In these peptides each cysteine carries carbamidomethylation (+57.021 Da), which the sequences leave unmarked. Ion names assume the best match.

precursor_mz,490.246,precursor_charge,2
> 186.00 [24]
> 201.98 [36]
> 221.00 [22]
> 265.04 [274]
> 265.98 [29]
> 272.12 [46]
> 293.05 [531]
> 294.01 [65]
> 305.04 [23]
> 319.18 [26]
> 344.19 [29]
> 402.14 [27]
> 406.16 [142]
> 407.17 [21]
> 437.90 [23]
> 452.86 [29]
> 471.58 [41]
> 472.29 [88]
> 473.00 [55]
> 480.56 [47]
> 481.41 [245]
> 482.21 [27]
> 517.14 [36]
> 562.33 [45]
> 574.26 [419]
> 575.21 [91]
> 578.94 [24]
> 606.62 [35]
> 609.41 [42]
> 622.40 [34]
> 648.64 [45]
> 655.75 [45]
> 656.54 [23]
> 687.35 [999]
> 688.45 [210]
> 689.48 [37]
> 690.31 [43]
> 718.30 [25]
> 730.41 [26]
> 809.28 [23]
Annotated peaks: a2 (265.04); b2 (293.05); y6²⁺ (344.19); y3 (402.14); b3 (406.16); b3 isotope (407.17); precursor-H2O²⁺ (481.41); y5 (574.26); y5 isotope (575.21); y6 (687.35); y6 isotope (688.45)
Interpretation: YEIGDNLR, probability 95%
Monoisotopic mass: 978.4771 Da | Share of listed intensity explained: 74% | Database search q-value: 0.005 | Protein: Tyrosinase copper-binding domain-containing protein (KP509_05G097300, A0A8T2UP64) | Observed mass: 978.477 Da | Order not fixed by the main ion series: Y1-E2, G4-D5, N6-R8

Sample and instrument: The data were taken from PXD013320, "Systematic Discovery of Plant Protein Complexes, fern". Species of origin: Ceratopteris richardii. For digestion, trypsin was used. The spectra were recorded on Orbitrap Fusion. MS2 resolution: low (0.5 m/z tolerance).